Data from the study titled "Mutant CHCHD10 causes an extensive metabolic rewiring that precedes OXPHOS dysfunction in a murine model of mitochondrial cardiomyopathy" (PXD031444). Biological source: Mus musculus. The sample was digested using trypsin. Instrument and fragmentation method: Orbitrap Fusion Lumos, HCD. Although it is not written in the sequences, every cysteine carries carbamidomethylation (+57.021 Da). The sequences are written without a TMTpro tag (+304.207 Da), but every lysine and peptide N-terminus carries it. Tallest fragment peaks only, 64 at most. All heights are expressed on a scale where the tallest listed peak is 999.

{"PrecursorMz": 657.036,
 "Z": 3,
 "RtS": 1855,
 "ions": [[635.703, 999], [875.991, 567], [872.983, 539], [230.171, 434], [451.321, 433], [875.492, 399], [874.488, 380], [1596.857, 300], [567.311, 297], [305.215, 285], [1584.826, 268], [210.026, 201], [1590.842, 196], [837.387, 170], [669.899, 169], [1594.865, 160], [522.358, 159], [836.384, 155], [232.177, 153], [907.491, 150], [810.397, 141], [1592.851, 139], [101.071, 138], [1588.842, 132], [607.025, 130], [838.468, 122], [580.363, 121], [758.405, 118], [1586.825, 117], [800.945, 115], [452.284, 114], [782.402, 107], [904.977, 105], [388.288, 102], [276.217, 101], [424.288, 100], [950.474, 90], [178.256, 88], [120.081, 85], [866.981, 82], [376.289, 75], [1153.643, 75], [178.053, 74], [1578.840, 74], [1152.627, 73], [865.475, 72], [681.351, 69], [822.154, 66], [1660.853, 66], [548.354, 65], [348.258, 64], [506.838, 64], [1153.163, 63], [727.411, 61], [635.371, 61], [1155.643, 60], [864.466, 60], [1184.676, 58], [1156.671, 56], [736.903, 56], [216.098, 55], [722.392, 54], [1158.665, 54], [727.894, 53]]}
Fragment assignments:
- imm F, 120.081
- whole tag, 305.215
- a1, 424.288
- y1, 451.321
- b1, 452.284
- y3++, 506.838
- b2, 567.311
- y2, 580.363
- precursor-CH4SO+++, 635.703
- b3, 681.351
- a4, 782.402
- b4, 810.397
Proposed sequence: FDNEM(+15.99)KEK
Chance of being right: 90%
Formula: C68[13C]21H144N14[15N]6O26S
Calculated monoisotopic mass: 1968.0808 Da
Intensity explained: 28%
Bonds covered: 7 of 7
Precursor neutral mass: 1968.086 Da
Order not shown by the fragments: none